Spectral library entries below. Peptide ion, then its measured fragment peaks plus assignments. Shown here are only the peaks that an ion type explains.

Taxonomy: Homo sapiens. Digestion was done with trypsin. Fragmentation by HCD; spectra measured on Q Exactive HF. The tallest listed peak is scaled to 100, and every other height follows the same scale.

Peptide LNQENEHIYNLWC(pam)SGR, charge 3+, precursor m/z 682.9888
159.092	38	imm W
175.119	31	y1
200.140	16	a2
211.108	20	b2-17
228.135	38	b2
243.109	9	internal-NQ
319.173	20	y3
493.220	92	y4
651.317	8	y10-18^2+
660.324	14	y10^2+
679.297	96	y5
781.864	10	y12^2+
782.365	12	y12^2+ M+1
792.381	29	y6
837.381	13	y13-18^2+
846.376	14	y13^2+
848.363	13	b7-17
865.379	13	b7
889.392	9	y7-17
901.407	15	y14-18^2+
901.906	45	y14-17^2+
906.428	51	y7
910.424	14	y14^2+
958.923	14	y15-17^2+
967.423	23	y15^2+
1052.459	11	y8-17
1069.489	100	y8
1124.517	9	b9-17
1182.570	37	y9
1238.524	9	b10-17
1255.579	8	b10
1319.639	22	y10
Conf.: probable, 90%

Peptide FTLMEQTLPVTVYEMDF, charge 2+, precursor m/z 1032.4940
166.087	21	y1
249.125	18	b2
281.114	61	y2
344.191	67	b3-18
362.211	28	b3
412.157	49	y3
493.241	29	b4
704.256	22	y5
833.396	50	b7-18
851.400	36	b7
946.469	100	b8-18
964.483	89	b8
1100.517	61	y9
1243.660	30	b11-18
Conf.: confident, 99%

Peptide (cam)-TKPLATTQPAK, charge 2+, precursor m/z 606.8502
84.081	29	imm K-17
86.097	9	imm L/I
101.071	5	imm Q
101.108	2	imm K
129.103	95	y1-18
130.086	7	y1-17
131.082	16	a1
147.113	17	y1
159.077	2	b1
218.151	2	y2
269.161	13	b2-18
270.145	2	b2-17
287.172	29	b2
315.203	9	y3
383.229	3	internal-PLAT
426.234	2	y4-17
463.770	3	y9^2+
527.820	2	y10^2+
612.333	12	internal-PLATTQ
645.357	4	y6
716.395	8	y7
770.445	2	b7
829.474	4	y8
926.531	100	y9
Conf.: probable, 85%